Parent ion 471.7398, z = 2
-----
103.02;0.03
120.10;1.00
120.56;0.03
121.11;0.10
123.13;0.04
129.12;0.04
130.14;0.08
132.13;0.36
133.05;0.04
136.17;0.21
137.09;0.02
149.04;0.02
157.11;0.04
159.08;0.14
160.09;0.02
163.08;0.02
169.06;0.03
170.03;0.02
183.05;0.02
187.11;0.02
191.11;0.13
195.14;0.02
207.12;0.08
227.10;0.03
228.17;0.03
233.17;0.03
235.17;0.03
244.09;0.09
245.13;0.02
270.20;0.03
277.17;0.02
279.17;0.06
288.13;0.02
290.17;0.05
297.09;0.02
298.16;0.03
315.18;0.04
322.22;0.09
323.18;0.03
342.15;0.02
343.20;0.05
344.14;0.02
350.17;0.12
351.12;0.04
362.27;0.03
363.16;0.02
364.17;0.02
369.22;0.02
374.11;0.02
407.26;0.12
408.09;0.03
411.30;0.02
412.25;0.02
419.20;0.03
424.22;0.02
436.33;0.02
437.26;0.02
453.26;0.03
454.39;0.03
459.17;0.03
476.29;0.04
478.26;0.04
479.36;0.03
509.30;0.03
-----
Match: YWGVASFL (90%)
Molecular formula: C48H63N9O11; Error: +0.4 ppm; Matched intensity: 48%; Cleavages seen: 5 of 7; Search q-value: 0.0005; Precursor neutral mass: 941.465 Da; Stretches of unproven order: Y1-W2, A5-S6
Assignments: 120.10 is immonium F, 132.13 is y1, 159.08 is immonium W, 279.17 is y2, 322.22 is a2, 350.17 is b2, 407.26 is b3, 408.09 is b3 isotope, 437.26 is y4

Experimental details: Digestion: trypsin. The spectra were recorded with HCD fragmentation. Fragment m/z values are accurate only to about 0.5.